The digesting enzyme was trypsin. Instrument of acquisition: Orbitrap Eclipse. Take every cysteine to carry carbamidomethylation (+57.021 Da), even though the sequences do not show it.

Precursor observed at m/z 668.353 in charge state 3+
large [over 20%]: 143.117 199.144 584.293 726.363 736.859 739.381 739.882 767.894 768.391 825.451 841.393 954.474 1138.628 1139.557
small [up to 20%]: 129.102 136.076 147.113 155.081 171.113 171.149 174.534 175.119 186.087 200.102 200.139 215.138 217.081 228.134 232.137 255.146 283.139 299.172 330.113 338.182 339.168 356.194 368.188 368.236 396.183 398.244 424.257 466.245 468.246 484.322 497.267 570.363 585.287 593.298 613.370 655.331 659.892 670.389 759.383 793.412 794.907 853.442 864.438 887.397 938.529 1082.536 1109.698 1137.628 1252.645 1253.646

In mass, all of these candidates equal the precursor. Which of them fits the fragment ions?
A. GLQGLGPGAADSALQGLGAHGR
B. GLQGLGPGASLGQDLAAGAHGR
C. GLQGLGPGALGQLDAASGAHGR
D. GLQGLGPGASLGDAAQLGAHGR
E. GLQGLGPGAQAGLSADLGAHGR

The answer is C, GLQGLGPGALGQLDAASGAHGR.

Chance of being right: 99%
Marked peaks:
143.117 a2+
171.113 b2+
175.119 y1+
228.134 internal-GLG
232.137 y2+
283.139 internal-GPGA
299.172 b3+
338.182 b4-H2O+
339.168 b4-NH3+
356.194 b4+
584.293 y6+
655.331 y7+
726.363 y8+
739.381 y16++
739.882 y16++ iso1
759.383 y17-NH3++
767.894 y17++
768.391 y17++ iso1
841.393 y9+
954.474 y10+
1082.536 y11+
1139.557 y12+
1252.645 y13+
1253.646 y13+ iso1